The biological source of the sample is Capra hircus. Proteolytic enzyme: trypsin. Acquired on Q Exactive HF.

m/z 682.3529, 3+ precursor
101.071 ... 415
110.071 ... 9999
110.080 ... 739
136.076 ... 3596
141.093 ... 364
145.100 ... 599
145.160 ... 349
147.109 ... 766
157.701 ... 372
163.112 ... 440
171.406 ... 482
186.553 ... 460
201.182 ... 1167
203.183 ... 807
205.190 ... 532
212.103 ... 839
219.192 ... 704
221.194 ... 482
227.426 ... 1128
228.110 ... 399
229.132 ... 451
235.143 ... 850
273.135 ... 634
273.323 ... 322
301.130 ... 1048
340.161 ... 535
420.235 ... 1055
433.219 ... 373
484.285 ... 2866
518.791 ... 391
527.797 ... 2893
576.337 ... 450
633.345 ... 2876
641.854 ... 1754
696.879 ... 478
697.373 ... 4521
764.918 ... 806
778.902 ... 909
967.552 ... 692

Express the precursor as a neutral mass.
The expression (m/z − 1.00728) × 3 evaluates to 2044.037 Da.

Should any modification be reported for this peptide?
Yes, specifically an iTRAQ 8-plex tag on the N-terminus and an iTRAQ 8-plex tag on K2.

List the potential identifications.
[+304.2054]-DK[+304.2054]DSPNQYHYVA [98%]

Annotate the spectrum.
imm Q (101.07); imm H (110.07); imm Y (136.08); internal PNQ (340.16); b1 (420.24); b3 2+ (484.29); b4-H2O 2+ (518.79); b4 2+ (527.80); b6 2+ (633.35); b7 2+ (697.37); b8 2+ (778.90); b3 (967.55)

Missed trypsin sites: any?
Yes: after K2 (1 in all).